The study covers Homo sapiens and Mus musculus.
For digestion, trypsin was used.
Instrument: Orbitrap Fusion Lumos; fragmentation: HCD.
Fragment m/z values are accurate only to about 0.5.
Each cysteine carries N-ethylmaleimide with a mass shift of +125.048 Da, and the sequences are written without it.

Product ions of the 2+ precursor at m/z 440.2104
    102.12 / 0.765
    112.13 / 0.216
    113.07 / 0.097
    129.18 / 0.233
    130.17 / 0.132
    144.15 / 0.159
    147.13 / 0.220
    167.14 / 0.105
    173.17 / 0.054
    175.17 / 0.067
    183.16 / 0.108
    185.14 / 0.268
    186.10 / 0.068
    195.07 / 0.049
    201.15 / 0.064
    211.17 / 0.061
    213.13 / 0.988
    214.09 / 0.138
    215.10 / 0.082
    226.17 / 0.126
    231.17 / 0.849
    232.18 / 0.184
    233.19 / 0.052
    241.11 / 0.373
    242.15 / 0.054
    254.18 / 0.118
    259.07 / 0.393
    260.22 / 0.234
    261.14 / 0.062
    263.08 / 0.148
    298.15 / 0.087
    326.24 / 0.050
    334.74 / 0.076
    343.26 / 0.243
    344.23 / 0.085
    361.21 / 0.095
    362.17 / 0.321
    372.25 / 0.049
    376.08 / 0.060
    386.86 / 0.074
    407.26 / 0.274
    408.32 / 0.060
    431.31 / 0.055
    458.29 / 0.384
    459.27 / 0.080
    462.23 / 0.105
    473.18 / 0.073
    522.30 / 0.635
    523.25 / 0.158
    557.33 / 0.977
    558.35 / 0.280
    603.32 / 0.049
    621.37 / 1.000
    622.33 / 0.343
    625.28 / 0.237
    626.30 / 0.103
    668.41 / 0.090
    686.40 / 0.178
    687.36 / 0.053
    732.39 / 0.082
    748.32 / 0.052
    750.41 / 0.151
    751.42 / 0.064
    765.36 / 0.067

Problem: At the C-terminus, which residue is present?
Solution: K = lysine.

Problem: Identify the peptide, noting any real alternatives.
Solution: [Acetyl]-SEVDM[Oxidation]LK [85%] or something unlisted [15%]

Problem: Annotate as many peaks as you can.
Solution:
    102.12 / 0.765 [a1]
    112.13 / 0.216 [?]
    113.07 / 0.097 [?]
    129.18 / 0.233 [y1-H2O]
    130.17 / 0.132 [?]
    144.15 / 0.159 [?]
    147.13 / 0.220 [y1]
    167.14 / 0.105 [?]
    173.17 / 0.054 [?]
    175.17 / 0.067 [?]
    183.16 / 0.108 [?]
    185.14 / 0.268 [?]
    186.10 / 0.068 [?]
    195.07 / 0.049 [?]
    201.15 / 0.064 [?]
    211.17 / 0.061 [?]
    213.13 / 0.988 [?]
    214.09 / 0.138 [?]
    215.10 / 0.082 [?]
    226.17 / 0.126 [?]
    231.17 / 0.849 [a2]
    232.18 / 0.184 [?]
    233.19 / 0.052 [?]
    241.11 / 0.373 [b2-H2O]
    242.15 / 0.054 [?]
    254.18 / 0.118 [?]
    259.07 / 0.393 [b2]
    260.22 / 0.234 [y2]
    261.14 / 0.062 [?]
    263.08 / 0.148 [?]
    298.15 / 0.087 [?]
    326.24 / 0.050 [?]
    334.74 / 0.076 [?]
    343.26 / 0.243 [?]
    344.23 / 0.085 [?]
    361.21 / 0.095 [?]
    362.17 / 0.321 [?]
    372.25 / 0.049 [?]
    376.08 / 0.060 [?]
    386.86 / 0.074 [?]
    407.26 / 0.274 [y3]
    408.32 / 0.060 [y3 isotope]
    431.31 / 0.055 [p-H2O²⁺]
    458.29 / 0.384 [?]
    459.27 / 0.080 [?]
    462.23 / 0.105 [?]
    473.18 / 0.073 [b4]
    522.30 / 0.635 [y4]
    523.25 / 0.158 [y4 isotope]
    557.33 / 0.977 [?]
    558.35 / 0.280 [?]
    603.32 / 0.049 [y5-H2O]
    621.37 / 1.000 [y5]
    622.33 / 0.343 [y5 isotope]
    625.28 / 0.237 [?]
    626.30 / 0.103 [?]
    668.41 / 0.090 [?]
    686.40 / 0.178 [?]
    687.36 / 0.053 [?]
    732.39 / 0.082 [y6-H2O]
    748.32 / 0.052 [?]
    750.41 / 0.151 [y6]
    751.42 / 0.064 [y6 isotope]
    765.36 / 0.067 [?]

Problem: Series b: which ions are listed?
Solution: b2 and b4.